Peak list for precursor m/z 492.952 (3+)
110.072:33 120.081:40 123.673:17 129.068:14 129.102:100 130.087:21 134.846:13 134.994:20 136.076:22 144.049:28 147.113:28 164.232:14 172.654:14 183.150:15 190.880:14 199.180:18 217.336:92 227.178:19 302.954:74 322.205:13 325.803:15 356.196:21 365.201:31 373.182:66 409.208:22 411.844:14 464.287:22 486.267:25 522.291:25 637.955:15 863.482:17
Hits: {"RTDLKDLIIFDK": "99%"}
Monoisotopic mass: 1475.8348 Da
Bond coverage: 7 of 11
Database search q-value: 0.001
Species: Homo sapiens
Precursor neutral mass: 1475.834 Da
Matched peaks: 129.102 y1-H2O; 373.182 b3; 120.081 Imm-F; 365.201 b6 2+; 147.113 y1; 486.267 b4; 522.291 y4; 409.208 y3; 356.196 b6-H2O 2+; 130.087 y1-NH3; 863.482 y7

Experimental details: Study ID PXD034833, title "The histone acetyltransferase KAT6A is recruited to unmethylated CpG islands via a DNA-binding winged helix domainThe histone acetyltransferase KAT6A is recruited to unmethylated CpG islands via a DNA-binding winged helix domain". The biological source of the sample is Homo sapiens. Sample conditions: strain: HEK293; material: cells; extract: FLAG immunoprecipitation. Digest: trypsin. Data were collected with HCD fragmentation on Q Exactive HF.